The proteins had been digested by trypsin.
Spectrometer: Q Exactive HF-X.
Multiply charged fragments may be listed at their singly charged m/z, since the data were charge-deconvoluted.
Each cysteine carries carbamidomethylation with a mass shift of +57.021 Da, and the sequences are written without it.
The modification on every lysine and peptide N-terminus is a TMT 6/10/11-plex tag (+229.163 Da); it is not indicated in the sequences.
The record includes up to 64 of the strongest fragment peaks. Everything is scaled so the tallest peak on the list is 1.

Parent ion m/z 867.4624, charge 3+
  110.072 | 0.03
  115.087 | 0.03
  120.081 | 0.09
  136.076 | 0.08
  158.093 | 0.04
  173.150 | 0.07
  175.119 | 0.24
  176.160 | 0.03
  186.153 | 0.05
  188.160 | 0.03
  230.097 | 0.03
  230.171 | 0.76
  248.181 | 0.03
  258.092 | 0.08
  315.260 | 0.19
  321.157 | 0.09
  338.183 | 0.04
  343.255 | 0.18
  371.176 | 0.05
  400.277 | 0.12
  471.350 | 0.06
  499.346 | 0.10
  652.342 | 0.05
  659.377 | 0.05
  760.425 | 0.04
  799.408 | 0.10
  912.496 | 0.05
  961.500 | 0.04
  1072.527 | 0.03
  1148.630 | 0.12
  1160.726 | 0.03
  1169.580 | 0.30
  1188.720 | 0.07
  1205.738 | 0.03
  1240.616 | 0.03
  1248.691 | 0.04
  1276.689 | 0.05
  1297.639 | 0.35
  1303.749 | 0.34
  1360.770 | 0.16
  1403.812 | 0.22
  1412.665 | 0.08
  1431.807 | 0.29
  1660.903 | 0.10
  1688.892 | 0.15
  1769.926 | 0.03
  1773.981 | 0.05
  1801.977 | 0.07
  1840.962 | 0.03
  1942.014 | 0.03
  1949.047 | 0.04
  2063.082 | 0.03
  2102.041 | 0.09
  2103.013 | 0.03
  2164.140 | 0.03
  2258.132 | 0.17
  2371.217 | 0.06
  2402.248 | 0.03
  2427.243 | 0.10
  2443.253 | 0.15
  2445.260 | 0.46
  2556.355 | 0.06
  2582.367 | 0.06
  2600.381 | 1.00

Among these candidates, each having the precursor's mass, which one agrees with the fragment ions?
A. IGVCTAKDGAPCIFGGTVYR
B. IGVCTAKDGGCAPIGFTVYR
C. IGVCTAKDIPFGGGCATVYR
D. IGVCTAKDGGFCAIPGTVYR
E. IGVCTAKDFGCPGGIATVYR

A
Compare the matched b and y ions: 29 for A, 20 for B, 18 for C, 20 for D and 18 for E.

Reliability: very high, 99%
Fragment matches:
m/z 120.08: F immonium
m/z 136.08: Y immonium
m/z 158.09: y1-NH3
m/z 175.12: y1
m/z 230.10: internal PC-CO
m/z 230.17: whole tag
m/z 258.09: internal PC
m/z 315.26: a1
m/z 321.16: y2-NH3
m/z 338.18: y2
m/z 343.26: b1
m/z 371.18: internal PCI
m/z 400.28: b2
m/z 471.35: a3
m/z 499.35: b3
m/z 652.34: y6
m/z 659.38: b4
m/z 760.43: b5
m/z 799.41: y7
m/z 912.50: y8
m/z 1072.53: y9
m/z 1160.73: a7
m/z 1169.58: y10
m/z 1188.72: b7
m/z 1240.62: y11
m/z 1297.64: y12
m/z 1303.75: b8
m/z 1360.77: b9
m/z 1403.81: a10
m/z 1412.67: y13
m/z 1431.81: b10
m/z 1660.90: a12
m/z 1688.89: b12
m/z 1769.93: y14
m/z 1773.98: a13
m/z 1801.98: b13
m/z 1840.96: y15
m/z 1942.01: y16
m/z 1949.05: b14
m/z 2063.08: b16
m/z 2102.04: y17
m/z 2164.14: b17
m/z 2258.13: y19
m/z 2600.38: precursor